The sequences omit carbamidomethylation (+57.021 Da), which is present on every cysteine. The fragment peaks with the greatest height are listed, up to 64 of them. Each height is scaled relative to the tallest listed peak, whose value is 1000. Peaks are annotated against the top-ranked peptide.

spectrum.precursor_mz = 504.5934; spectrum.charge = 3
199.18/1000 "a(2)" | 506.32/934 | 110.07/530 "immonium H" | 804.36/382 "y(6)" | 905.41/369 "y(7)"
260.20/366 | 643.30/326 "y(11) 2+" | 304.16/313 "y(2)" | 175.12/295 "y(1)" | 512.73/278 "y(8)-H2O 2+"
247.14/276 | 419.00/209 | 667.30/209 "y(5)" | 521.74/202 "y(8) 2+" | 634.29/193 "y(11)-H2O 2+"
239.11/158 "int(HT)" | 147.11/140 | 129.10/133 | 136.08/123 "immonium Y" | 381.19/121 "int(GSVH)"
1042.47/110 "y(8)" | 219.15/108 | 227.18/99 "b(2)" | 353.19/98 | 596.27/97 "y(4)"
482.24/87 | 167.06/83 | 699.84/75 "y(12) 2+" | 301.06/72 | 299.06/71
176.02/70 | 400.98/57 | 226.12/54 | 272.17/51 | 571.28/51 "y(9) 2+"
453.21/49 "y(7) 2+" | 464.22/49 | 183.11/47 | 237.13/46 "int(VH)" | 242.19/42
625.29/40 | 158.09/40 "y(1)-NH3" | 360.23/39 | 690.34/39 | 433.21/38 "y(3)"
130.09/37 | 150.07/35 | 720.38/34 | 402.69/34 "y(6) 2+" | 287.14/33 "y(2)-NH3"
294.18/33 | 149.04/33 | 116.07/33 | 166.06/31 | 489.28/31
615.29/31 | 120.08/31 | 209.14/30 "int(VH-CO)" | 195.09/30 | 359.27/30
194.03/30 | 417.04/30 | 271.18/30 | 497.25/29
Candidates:
* LIGSVHTHAYEER - firm, 99%
Modified residues: none
Calculated mass: 1510.7528 Da
Intensity explained: 59%
Protein: Uncharacterized protein (CHLRE_08g375050v5, A8IZF3)
Protein positions: 38-50
Protein's organism: Chlamydomonas reinhardtii

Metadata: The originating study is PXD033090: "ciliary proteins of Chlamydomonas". Taxon: Chlamydomonas reinhardtii. The sample: strain: 21gr (CC-1690, mt+); genotype: wild type; material: cilia. enzyme=trypsin. Acquired on Q Exactive HF with HCD.